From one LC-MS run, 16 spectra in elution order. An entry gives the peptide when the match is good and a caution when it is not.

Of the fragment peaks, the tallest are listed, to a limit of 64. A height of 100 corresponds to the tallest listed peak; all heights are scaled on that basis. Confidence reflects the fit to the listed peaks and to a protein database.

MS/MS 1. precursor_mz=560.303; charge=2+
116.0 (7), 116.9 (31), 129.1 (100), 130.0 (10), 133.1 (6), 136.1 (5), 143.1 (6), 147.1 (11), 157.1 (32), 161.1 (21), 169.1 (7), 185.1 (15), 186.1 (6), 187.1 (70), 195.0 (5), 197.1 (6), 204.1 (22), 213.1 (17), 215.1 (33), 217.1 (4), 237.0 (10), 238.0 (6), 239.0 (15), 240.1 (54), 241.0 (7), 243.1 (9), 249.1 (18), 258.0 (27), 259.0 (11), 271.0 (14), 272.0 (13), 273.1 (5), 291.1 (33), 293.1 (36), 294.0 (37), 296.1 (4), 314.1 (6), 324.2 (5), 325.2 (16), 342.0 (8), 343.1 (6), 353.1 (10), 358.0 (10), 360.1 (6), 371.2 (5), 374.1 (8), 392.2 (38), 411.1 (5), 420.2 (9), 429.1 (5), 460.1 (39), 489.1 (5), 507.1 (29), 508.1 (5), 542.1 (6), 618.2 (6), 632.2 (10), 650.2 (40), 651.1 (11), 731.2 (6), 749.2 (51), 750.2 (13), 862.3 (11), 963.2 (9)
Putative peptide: GVTLVE[Methyl]DTSGK 90%
Observed mass: 1118.591 Da | Residues whose order the peaks leave open: G1-V2
Matched peaks: a2 or y1-H2O (129.1); y2-NH3 (187.1); b3-H2O (240.1); y7 (749.2); y6 (650.2); y4 (392.2); y3 (291.1); b2 (157.1); y5 (507.1); b3 (258.0); y2 (204.1); y7 13C (750.2); y1 (147.1); y8 (862.3); y6 13C (651.1); b4-H2O (353.1); y6-H2O (632.2); y4-H2O (374.1); y7-H2O (731.2); y5 13C (508.1); y5-H2O (489.1); b4 (371.2)

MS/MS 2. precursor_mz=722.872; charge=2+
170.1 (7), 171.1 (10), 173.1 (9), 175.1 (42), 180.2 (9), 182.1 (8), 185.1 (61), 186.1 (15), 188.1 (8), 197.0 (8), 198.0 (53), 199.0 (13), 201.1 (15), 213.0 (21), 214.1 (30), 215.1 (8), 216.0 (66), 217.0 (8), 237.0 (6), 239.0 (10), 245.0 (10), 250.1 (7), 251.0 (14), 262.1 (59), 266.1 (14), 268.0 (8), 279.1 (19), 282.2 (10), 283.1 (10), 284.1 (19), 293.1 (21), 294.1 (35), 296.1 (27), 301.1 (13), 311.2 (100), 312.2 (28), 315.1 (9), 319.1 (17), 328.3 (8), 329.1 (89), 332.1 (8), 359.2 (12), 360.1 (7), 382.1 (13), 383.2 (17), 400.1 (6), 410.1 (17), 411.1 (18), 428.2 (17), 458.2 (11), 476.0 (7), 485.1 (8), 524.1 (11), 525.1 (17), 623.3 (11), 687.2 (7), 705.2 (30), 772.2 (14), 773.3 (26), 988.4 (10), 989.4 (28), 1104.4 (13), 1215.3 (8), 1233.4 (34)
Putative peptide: IVEDSEGNE[Methyl]VAIR 30% or IVEDSE[Methyl]GNEVAIR 5%
The fragments leave the site open.
Observed mass: 1443.729 Da
Matched peaks for the first candidate: a2 (185.1); y1 (175.1); b2 (213.0); y7 (772.2); y3 (359.2); y4 (458.2); y9 (988.4)

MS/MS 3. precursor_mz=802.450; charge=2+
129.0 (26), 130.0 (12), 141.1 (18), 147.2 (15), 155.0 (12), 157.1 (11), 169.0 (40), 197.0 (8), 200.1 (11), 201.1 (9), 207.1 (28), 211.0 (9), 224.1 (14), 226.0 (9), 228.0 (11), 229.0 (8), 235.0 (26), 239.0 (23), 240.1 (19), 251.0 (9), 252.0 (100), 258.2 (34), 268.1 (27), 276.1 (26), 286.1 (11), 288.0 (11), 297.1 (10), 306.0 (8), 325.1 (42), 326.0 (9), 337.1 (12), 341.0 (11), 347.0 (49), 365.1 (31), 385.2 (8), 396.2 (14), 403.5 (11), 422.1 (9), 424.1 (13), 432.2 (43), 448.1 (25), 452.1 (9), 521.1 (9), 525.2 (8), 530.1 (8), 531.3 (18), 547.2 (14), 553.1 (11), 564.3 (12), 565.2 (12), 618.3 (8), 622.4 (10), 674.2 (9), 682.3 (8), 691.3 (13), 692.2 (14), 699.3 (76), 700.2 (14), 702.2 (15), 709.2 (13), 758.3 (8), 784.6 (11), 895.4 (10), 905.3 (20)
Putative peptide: HNLTVGSPVPAVGVEK 99%
Observed mass: 1602.885 Da | Residues whose order the peaks leave open: H1-N2, T4-V5, P8-V9, P10-A11, G13-V14
Matched peaks: b2 (252.0); y7 (699.3); b3-H2O (347.0); y4 (432.2); b3 (365.1); b2-NH3 (235.0); y1-H2O (129.0); y2 (276.1); b4-H2O or y9++ (448.1); y5 (531.3); y1 (147.2); y7 13C (700.2); b7-NH3 (692.2); b5-H2O (547.2); b7 (709.2); b7-H2O (691.3); a3 (337.1); b5 (565.2); b6 (622.4); y9 (895.4); y7-NH3 (682.3)

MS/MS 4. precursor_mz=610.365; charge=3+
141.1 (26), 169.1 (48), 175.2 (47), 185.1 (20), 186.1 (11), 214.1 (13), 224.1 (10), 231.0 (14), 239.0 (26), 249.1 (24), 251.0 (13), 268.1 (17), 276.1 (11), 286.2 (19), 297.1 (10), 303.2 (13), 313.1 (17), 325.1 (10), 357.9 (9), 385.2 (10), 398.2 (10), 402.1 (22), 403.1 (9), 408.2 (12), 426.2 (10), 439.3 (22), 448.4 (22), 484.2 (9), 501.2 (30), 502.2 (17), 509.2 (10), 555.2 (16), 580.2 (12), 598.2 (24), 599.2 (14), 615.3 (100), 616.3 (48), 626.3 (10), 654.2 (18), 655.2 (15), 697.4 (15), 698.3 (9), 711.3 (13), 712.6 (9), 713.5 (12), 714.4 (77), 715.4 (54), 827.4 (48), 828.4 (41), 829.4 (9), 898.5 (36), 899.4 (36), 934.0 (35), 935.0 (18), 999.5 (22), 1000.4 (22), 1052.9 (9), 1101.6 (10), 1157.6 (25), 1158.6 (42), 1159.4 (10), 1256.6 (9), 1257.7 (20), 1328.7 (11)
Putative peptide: EFKPAVGTTALVNVVKR 99%
Observed mass: 1828.073 Da | Residues whose order the peaks leave open: E1-A5, G7-T8
Matched peaks: y5 (615.3); y6 (714.4); y5 13C (616.3); y7 (827.4); y1 (175.2); y8 (898.5); y4 (501.2); y11 (1157.6); y5-NH3 (598.2); a2 (249.1); y3 (402.1); y9 (999.5); b6-H2O (654.2); b5-H2O (555.2); y6-NH3 (697.4); y4++ (251.0); b7-H2O (711.3); y2 (303.2); b13 (1328.7); y3-NH3 (385.2); y4-NH3 (484.2); y12 (1256.6)

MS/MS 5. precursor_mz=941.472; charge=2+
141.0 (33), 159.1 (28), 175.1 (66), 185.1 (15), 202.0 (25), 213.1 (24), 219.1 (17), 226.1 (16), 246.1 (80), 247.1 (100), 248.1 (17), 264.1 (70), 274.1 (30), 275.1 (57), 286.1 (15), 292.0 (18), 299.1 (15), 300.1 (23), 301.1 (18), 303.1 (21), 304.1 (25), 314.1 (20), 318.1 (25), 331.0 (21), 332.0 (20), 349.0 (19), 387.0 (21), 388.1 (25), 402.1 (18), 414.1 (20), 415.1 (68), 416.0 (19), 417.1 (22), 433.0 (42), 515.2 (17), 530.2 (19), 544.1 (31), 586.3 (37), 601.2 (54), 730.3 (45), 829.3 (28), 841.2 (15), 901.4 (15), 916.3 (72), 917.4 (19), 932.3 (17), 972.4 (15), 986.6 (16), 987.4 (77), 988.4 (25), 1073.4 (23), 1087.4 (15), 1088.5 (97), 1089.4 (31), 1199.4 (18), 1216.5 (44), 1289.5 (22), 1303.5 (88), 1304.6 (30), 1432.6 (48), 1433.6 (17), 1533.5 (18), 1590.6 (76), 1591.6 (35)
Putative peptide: no peptide assigned
Observed mass: 1880.929 Da

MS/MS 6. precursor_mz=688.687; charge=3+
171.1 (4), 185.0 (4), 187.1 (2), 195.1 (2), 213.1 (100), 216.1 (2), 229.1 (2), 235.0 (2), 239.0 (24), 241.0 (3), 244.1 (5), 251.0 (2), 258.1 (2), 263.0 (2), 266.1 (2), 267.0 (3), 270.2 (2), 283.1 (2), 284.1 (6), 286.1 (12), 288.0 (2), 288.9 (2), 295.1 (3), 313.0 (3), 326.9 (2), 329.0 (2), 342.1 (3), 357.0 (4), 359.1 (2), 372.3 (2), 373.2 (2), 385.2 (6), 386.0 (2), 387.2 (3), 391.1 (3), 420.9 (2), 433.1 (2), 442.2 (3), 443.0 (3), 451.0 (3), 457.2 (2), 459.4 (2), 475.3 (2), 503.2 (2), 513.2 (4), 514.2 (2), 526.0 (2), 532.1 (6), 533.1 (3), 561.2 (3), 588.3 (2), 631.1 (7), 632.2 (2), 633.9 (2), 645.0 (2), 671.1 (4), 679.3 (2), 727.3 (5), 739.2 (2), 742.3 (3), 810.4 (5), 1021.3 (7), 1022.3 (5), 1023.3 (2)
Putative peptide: no reliable match
Observed mass: 2063.039 Da

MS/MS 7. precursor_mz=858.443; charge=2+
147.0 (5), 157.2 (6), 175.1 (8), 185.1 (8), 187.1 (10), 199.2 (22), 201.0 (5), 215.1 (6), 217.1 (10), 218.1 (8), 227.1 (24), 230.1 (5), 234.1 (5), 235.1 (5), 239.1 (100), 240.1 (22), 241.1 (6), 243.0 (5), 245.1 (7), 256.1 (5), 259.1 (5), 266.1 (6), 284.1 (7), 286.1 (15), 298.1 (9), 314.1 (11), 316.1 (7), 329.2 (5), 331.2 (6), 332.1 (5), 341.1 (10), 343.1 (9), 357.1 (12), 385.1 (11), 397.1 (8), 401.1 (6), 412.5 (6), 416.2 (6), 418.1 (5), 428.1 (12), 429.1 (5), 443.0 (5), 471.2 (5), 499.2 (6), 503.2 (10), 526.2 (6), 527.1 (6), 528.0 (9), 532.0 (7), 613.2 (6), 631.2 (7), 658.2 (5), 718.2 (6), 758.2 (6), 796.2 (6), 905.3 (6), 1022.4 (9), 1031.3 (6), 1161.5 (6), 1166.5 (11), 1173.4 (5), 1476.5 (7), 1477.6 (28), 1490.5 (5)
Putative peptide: not identified
Observed mass: 1714.871 Da

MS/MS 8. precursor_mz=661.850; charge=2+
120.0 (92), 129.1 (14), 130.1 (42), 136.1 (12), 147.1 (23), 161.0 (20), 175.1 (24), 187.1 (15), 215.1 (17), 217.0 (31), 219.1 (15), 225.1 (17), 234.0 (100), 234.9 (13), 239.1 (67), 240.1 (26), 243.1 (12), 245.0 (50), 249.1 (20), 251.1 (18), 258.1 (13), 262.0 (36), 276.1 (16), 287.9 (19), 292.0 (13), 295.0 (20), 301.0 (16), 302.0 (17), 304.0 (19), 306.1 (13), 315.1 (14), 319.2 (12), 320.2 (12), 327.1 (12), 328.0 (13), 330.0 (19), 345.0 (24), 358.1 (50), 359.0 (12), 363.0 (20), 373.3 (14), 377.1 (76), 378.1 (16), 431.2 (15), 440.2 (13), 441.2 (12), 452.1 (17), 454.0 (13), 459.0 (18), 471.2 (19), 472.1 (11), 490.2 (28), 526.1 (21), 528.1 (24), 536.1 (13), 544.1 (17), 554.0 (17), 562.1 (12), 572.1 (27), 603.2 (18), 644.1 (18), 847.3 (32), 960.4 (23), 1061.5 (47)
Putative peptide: NFTLDELITQ[Deamidated]K 99%
Observed mass: 1321.685 Da | Residues whose order the peaks leave open: N1-F2, D5-E6
Matched peaks: a2 (234.0); imm. F (120.0); y3 (377.1); b2-NH3 (245.0); y9 (1061.5); b2 (262.0); y7 (847.3); y4 (490.2); b3-H2O (345.0); y8 (960.4); y1 (147.1); b3 (363.0); y5 (603.2); y3 13C (378.1); y2 (276.1); y1-H2O (129.1); y2-H2O (258.1)

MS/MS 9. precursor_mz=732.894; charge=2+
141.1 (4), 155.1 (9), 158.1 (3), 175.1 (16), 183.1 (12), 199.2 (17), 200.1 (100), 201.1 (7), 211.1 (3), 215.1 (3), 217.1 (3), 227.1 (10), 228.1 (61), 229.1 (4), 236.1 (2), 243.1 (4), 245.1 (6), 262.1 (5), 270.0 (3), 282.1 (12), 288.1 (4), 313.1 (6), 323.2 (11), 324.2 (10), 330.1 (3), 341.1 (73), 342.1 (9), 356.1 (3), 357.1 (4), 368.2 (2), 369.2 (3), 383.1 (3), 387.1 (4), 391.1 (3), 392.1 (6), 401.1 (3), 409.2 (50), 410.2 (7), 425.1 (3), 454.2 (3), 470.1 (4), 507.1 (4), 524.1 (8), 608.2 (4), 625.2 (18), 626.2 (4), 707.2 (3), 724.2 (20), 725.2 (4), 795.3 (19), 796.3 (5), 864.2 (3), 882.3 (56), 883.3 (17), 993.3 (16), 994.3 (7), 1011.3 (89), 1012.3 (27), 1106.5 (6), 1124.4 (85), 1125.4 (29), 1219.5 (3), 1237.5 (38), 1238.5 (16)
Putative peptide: NLLIQ[Deamidated]SAVTDFSR 99%
Observed mass: 1463.773 Da | Residues whose order the peaks leave open: N1-L2, A7-V8
Matched peaks: a2 (200.1); y9 (1011.3); y10 (1124.4); b3 (341.1); b2 (228.1); y8 (882.3); y3 (409.2); y11 (1237.5); y10 13C (1125.4); y9 13C (1012.3); y7 (795.3); y5 (625.2); y8 13C (883.3); y9-H2O (993.3); y1 (175.1); y11 13C (1238.5); b3-H2O (323.2); y4 (524.1); y3 13C (410.2); y2-NH3 (245.1); y10-H2O (1106.5); a3 (313.1); y3-NH3 (392.1); y2 (262.1); y7 13C (796.3); y5-NH3 (608.2); y5 13C (626.2); y4-NH3 (507.1); b4 (454.2); y8-H2O (864.2); y1-NH3 (158.1); y3-H2O (391.1); b2-NH3 (211.1); y11-H2O (1219.5); y6-NH3 (707.2)

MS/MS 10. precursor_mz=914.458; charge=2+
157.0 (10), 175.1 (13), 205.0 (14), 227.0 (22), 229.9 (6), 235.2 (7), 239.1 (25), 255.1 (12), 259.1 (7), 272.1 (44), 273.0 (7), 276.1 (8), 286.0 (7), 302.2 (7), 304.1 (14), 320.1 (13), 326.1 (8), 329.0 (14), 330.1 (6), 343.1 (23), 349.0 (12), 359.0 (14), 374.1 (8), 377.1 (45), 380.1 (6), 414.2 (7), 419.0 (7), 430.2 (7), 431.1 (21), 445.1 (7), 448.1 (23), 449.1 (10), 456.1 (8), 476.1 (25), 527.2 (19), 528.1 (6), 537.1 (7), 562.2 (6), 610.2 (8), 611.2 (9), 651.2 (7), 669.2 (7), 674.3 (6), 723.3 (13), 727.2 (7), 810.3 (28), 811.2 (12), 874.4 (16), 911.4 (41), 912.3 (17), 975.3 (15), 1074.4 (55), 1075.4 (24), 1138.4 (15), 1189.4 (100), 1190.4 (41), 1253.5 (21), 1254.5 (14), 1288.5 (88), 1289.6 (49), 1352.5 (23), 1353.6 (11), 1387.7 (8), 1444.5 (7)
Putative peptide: GDFGVVDYTSLM[Oxidation]ALAPR 99%
Observed mass: 1826.901 Da | Residues whose order the peaks leave open: G1-F3, S10-L11
Matched peaks: b4 (377.1); y2 (272.1); b5 (476.1); y12 (1352.5); a5 (448.1); y3 (343.1); y11 (1253.5); y5 (527.2); y8 (874.4); y10 (1138.4); y9 (975.3); y11 13C (1254.5); b4-H2O (359.0); b3 (320.1); y1 (175.1); y2-NH3 (255.1); a4 (349.0); y12 13C (1353.6); y1-H2O (157.0); y4 (456.1); y3-NH3 (326.1); b3-H2O (302.2); y5 13C (528.1); y6 (674.3)

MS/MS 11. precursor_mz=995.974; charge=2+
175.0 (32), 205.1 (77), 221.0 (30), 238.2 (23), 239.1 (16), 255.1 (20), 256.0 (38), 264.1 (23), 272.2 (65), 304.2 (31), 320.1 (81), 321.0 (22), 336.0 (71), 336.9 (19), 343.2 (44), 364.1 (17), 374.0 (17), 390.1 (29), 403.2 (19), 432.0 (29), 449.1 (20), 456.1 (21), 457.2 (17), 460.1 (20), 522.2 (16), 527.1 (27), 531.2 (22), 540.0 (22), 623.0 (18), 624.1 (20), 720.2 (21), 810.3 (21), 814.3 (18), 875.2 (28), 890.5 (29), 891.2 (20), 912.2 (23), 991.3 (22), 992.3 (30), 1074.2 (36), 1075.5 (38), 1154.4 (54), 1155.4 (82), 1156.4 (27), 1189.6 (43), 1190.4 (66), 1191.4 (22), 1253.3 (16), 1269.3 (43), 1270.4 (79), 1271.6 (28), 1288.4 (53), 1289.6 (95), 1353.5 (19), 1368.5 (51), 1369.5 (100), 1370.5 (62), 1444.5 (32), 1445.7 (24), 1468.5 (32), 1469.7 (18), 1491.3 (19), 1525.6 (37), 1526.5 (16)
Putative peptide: M[Oxidation]GDFGVVDYTSLM[Dioxidation]ALAPR 90%
Observed mass: 1989.933 Da | Residues whose order the peaks leave open: M1-G2, F4-V6, V7-D8, Y9-T10, S11-A14
Matched peaks: b3 (320.1); b2 (205.1); y2 (272.2); y10 (1154.4); y12 (1368.5); y3 (343.2); y1 (175.0); y8 (890.5); y4 (456.1); y2-NH3 (255.1); b4-H2O (449.1)

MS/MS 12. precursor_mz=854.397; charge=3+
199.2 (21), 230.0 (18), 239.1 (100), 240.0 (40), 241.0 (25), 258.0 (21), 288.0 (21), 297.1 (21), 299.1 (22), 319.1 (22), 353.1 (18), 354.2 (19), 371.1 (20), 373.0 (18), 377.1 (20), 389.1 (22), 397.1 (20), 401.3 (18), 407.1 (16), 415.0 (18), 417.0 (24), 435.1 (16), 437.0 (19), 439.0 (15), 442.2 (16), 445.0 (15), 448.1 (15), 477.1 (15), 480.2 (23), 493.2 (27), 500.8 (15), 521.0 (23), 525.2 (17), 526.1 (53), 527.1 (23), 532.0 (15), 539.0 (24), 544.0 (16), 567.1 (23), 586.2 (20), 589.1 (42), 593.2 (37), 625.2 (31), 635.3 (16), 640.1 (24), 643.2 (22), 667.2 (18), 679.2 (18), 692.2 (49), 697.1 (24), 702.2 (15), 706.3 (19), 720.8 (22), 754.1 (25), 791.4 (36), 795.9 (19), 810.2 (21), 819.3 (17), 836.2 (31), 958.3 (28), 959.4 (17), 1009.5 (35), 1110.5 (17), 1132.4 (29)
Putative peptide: QEIIDSM[Oxidation]GENNGFTSMVVLCTTR 90%
Observed mass: 2560.169 Da | Residues whose order the peaks leave open: Q1-E2, I4-G8, E9-F13, S15-M16, T21-R23
Matched peaks: y6 (692.2); y5 (593.2); y7 (791.4); y9 (1009.5); y15++ (836.2); y4 (480.2); y5++ (297.1); b2 (258.0); y3 (377.1); b3 (371.1); b3-H2O (353.1); a2 (230.0); y10 (1110.5)

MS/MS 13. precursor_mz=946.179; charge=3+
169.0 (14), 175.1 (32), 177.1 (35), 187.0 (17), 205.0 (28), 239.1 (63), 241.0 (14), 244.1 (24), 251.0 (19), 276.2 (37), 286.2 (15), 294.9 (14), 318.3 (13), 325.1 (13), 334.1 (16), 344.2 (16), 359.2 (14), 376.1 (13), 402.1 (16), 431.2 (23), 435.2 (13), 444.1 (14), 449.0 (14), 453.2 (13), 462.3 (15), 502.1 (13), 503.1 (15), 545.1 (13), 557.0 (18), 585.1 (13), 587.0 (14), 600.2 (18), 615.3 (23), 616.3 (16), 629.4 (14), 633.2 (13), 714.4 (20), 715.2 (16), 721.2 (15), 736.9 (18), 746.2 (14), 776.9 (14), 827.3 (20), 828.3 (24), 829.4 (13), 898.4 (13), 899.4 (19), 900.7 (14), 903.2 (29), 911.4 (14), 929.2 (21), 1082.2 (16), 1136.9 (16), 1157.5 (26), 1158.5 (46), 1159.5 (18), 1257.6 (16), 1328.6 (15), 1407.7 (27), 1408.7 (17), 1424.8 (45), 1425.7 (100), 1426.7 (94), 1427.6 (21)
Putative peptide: GFIDDQQFGEFKPAVGTTALVNVVKR 90%
Observed mass: 2835.515 Da | Residues whose order the peaks leave open: G1-F2, D4-Q6, Q7-F11, P13-V15, G16-T18, N22-V23, V24-K25
Matched peaks: y14 (1424.8); a2 (177.1); y1 (175.1); b2 (205.0); y11 (1157.5); y5 (615.3); y7 (827.3); y6 (714.4); b2-H2O (187.0); y3 (402.1); y20+++ (721.2); y2-NH3 (286.2); y15++ (776.9); y8 (898.4); b3 (318.3)

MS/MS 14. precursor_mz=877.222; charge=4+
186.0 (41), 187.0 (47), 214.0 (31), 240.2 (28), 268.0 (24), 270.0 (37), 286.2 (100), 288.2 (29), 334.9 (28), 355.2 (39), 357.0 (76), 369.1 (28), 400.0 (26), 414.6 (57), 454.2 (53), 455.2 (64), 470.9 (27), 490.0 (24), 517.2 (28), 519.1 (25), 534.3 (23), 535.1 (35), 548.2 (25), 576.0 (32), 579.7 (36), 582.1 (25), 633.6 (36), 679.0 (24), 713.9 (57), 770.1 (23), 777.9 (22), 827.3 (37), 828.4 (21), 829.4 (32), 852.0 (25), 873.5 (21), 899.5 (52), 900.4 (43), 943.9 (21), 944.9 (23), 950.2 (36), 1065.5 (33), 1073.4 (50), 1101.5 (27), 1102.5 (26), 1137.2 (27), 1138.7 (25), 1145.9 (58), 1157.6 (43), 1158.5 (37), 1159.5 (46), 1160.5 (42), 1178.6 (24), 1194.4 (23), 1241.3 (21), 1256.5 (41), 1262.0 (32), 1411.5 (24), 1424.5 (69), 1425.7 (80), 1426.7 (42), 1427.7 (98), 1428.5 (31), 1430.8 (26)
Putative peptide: ADVANVVGFIDDQQFGEFKPAVGTTALVN[Deamidated]VVKR 80%
Observed mass: 3504.859 Da
Matched peaks: y14 (1425.7); b4 (357.0); y21++ or y32+++ (1145.9); y7++ (414.6); y8 (899.5); b2 (187.0); y14 13C (1426.7); b5 (470.9); y10 or b11 (1101.5); b3-H2O (268.0); y19+++ (679.0); y18++ (943.9); b9 (873.5)

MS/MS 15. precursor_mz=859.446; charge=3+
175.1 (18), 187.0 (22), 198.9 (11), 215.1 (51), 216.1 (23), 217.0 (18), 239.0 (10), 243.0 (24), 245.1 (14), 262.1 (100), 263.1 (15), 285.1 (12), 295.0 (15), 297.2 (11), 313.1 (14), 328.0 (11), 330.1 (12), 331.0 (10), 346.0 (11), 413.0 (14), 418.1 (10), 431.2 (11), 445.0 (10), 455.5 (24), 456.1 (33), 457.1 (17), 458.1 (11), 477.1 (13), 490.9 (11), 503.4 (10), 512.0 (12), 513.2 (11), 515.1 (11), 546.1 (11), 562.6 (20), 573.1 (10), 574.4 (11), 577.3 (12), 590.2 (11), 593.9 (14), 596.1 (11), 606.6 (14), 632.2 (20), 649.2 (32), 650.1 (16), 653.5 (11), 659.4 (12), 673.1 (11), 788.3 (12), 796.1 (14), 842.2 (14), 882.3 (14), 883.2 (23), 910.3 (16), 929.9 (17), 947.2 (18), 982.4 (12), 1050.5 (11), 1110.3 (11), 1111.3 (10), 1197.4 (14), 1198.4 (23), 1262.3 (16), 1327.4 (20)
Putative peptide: SKNFLELLGVFSESN[Deamidated]TRYIDSR 95%
Observed mass: 2575.316 Da | Residues whose order the peaks leave open: S1-N3, L7-N15, T16-R17, Y18-D20
Matched peaks: y2 (262.1); y7++ (456.1); y1 (175.1); y16++ (929.9); y7 (910.3); b3-NH3 (313.1); y2-NH3 (245.1); b4 (477.1); b3 (330.1); b12-H2O++ (659.4); b5 (590.2); y18++ (1050.5); y5 (653.5); b4++ (239.0)

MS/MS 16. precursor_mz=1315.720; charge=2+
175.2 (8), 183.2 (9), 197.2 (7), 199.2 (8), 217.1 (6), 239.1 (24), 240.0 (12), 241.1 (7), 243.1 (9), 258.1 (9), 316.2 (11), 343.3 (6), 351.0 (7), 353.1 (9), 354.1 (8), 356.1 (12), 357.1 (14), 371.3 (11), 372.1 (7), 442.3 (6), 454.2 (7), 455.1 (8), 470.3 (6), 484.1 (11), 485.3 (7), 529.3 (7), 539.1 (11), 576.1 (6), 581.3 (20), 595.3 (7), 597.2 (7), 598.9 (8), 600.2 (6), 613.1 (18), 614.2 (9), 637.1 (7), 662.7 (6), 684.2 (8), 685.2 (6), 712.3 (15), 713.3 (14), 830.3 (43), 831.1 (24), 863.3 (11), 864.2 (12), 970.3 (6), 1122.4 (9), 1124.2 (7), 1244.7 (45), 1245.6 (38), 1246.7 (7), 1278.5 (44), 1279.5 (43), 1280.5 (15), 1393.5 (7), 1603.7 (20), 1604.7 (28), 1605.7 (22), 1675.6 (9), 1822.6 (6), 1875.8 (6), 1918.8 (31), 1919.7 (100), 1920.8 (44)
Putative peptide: KEIIEVPFAPLDGVTVASEVE[Methyl]AFR 20% or KEIIEVPFAPLDGVTVASE[Methyl]VEAFR 20%
The fragments leave the site open.
Observed mass: 2629.425 Da
Matched peaks for the first candidate: y12 (1278.5); y12 13C (1279.5); y18 (1918.8); y15 (1603.7); b5 (613.1); b6 (712.3); b4 (484.1); b3 (371.3); b2 (258.1); y10 (1122.4); b5 13C (614.2); b3-H2O (353.1); a6 (684.2); y1 (175.2); y13 (1393.5); b5-H2O (595.3); a3 (343.3)

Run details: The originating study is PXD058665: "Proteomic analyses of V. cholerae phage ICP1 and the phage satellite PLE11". Organisms in this study: Vibrio cholerae O1 biovar El Tor str. N16961 and Vibrio phage ICP1_2006_E. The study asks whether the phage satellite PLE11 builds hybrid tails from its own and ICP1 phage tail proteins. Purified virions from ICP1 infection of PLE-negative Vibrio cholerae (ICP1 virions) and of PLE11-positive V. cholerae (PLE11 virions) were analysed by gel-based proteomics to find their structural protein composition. Experimental condition: strain: ICP1_2006_Dha_E deltaCRISPR deltacas2-3; material: purified ICP1 virions; genotype: PLE-negative host; treatment: infection with ICP1_2006_Dha_E deltaCRISPR deltacas2-3 at MOI 2.5. The digesting enzyme was trypsin. Fragment spectra were generated by HCD and measured on Orbitrap Fusion Lumos. Fragments were measured at unit resolution, so match them within 0.5 m/z.